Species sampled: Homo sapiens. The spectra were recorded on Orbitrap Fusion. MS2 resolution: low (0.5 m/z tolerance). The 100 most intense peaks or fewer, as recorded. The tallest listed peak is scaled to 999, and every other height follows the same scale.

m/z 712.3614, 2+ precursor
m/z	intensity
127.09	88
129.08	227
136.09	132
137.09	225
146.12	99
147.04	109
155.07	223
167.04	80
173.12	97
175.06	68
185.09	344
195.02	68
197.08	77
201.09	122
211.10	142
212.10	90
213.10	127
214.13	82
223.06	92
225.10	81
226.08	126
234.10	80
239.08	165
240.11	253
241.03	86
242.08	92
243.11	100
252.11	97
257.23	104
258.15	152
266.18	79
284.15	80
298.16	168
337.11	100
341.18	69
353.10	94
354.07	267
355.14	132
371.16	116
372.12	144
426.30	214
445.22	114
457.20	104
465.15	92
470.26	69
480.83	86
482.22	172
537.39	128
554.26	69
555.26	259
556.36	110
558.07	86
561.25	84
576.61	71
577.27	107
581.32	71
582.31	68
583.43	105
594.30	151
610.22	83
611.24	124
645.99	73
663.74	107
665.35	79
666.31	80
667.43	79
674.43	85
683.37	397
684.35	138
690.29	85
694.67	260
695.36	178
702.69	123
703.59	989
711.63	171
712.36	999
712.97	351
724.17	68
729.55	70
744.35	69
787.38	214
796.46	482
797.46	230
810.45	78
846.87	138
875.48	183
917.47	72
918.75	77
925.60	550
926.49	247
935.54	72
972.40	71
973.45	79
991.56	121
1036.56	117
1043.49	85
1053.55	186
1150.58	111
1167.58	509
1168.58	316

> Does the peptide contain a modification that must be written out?
Yes, the peptide is modified: a heavy SILAC label on R11.

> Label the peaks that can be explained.
185.09	y1 +R(+10.01)
298.16	y2 +L
426.30	y3 +Q
555.26	y4 +E
683.37	y5 +Q
796.46	y6 +L
925.60	y7 +E
1053.55	y8 +Q
1167.58	y9 +N
257.23	b2 +QQ
371.16	b3 +N
665.35	y5-18
666.31	y5-17
1036.56	y8-17
1150.58	y9-17
239.08	b2-18
240.11	b2-17
353.10	b3-18
354.07	b3-17
482.22	b4-17
610.22	b5-18
611.24	b5-17
703.59	precursor-18(2+)
556.36	y4 isotope
684.35	y5 isotope
797.46	y6 isotope
926.49	y7 isotope
1168.58	y9 isotope

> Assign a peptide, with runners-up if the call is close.
#1 QQNQELQEQLR(+10.01)	high, 99%